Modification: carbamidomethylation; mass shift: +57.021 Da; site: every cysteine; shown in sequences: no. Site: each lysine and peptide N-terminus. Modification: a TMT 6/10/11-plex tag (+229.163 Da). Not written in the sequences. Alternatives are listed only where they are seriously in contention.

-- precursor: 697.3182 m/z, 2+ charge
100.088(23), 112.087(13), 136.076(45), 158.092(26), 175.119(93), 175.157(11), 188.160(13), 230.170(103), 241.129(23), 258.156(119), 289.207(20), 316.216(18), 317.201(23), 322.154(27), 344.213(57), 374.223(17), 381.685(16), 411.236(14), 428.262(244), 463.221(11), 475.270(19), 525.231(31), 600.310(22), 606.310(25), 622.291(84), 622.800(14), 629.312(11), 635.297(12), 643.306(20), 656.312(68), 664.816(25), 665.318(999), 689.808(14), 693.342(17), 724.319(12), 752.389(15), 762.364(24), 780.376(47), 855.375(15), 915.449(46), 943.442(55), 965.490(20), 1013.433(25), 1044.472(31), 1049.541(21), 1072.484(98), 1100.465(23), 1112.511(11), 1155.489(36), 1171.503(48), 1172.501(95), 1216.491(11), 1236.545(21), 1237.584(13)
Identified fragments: 175.119 is y1 +R, 322.154 is y2 +M(ox), 317.201 is b1 +S, 374.223 is b2 +G, 475.270 is b3 +T, 606.310 is b4 +M, 693.342 is b5 +S, 780.376 is b6 +S, 943.442 is b7 +Y, 1072.484 is b8 +E, 158.092 is y1-NH3, 258.156 is y2-CH4SO, 1013.433 is y9-CH4SO, 762.364 is b6-H2O, 289.207 is a1, 665.318 is precursor-CH4SO(2+), 112.087 is immonium R-NH3, 136.076 is immonium Y, 230.170 is tag ion
Rank 1: SGTMSSYEM(ox)R
Match confidence: secure
Modifications: oxidation on M9
Explained intensity: 61%
Backbone bonds with an ion: 9 of 9
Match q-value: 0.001
Neutral mass: 1392.622 Da

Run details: The specimen is from Gallus gallus. The study examines how reticuloendotheliosis virus infection changes the proteome of the chicken bursa of Fabricius over time. Uninfected control chickens were compared with chickens 7, 14, 21 and 28 days after intraperitoneal infection, three chickens per group, using TMT labelling with all groups pooled in each multiplexed set. Bursa ground in liquid nitrogen, TCA/acetone precipitation, SDS lysis, trypsin digestion, TMT labelling and pooling, high-pH reversed-phase fractionation into 6 fractions; nanoLC (EASY-nLC 1000) Q Exactive Plus DDA. Sample conditions: strain: specific-pathogen-free chicken; material: bursa of Fabricius; fraction: 8. Protease: trypsin. MS instrument: Q Exactive Plus | fragmentation: HCD.